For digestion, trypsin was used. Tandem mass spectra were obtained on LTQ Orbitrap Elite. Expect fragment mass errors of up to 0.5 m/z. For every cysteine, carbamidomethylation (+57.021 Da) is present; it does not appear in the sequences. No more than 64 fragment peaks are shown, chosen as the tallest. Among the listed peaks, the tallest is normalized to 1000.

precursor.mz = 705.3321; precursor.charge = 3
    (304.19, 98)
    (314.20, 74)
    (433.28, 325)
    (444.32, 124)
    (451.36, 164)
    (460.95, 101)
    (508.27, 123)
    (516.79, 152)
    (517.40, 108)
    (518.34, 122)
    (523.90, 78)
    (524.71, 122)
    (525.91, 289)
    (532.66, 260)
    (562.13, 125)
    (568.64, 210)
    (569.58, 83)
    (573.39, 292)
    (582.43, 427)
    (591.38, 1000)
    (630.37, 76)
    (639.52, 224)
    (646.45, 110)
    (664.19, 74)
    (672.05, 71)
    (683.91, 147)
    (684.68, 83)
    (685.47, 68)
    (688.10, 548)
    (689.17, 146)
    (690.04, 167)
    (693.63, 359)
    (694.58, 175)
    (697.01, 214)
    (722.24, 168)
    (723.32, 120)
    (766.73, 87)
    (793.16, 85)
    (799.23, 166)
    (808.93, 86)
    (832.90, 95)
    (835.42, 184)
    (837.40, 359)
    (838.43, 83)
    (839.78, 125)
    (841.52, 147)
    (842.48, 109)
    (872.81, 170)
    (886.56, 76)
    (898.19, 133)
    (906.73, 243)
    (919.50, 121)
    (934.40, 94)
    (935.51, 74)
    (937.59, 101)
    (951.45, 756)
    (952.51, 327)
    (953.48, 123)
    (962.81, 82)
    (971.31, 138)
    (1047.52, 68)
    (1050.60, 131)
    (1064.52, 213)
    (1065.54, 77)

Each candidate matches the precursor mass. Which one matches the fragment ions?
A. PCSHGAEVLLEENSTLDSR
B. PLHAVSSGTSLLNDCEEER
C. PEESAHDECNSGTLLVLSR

The answer is B. Matched b and y ions per candidate: 10 for A, 17 for B and 1 for C.

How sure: 99%
Ion assignments: y2 at 304.19; y3 at 433.28; b5 at 518.34; b11++ at 525.91; b12-H2O++ at 573.39; b12++ at 582.43; b13-H2O++ at 630.37; b13++ at 639.52; b14-H2O++ at 688.10; b14++ at 697.01; y5 at 722.24; y14++ at 799.23; y6 at 837.40; y6 M+1 at 838.43; b16++ at 841.52; b10-H2O at 919.50; y7-NH3 at 934.40; b10 at 937.59; y7 at 951.45; y8-NH3 at 1047.52; b11 at 1050.60; y8 at 1064.52; y8 M+1 at 1065.54